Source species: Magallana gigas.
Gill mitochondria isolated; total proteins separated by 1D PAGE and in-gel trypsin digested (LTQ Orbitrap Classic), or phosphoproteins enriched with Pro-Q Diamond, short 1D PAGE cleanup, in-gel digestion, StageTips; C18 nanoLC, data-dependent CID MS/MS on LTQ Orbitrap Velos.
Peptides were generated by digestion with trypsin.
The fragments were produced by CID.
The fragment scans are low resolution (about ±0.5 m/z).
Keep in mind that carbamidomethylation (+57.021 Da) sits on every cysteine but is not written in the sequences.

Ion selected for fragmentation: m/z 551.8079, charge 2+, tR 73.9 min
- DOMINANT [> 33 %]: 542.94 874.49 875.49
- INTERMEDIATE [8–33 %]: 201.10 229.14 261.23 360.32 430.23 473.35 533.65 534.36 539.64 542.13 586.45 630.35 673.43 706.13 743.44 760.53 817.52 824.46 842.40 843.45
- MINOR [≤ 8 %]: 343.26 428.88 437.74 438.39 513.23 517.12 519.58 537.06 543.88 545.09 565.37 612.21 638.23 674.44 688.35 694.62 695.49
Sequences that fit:
1) DLGGSSLLVNK (secure, 99%)
Modified residues: none; Formula: C47H83N13O17; Theoretical neutral mass: 1101.6030 Da; Measured neutral mass: 1101.601 Da; Residues whose order the peaks leave open: D1-L2, N10-K11
Identified fragments:
mz,ion
261.23,y2+
360.32,y3+
473.35,y4+
586.45,y5+
673.43,y6+
760.53,y7+
817.52,y8+
874.49,y9+
437.74,y9++
229.14,b2+
430.23,b5+
630.35,b7+
743.44,b8+
842.40,b9+
428.88,y9-H2O++
612.21,b7-H2O+
824.46,b9-H2O+
201.10,a2+
542.94,prec-H2O++
674.44,y6+ 13C
843.45,b9+ 13C
875.49,y9+ 13C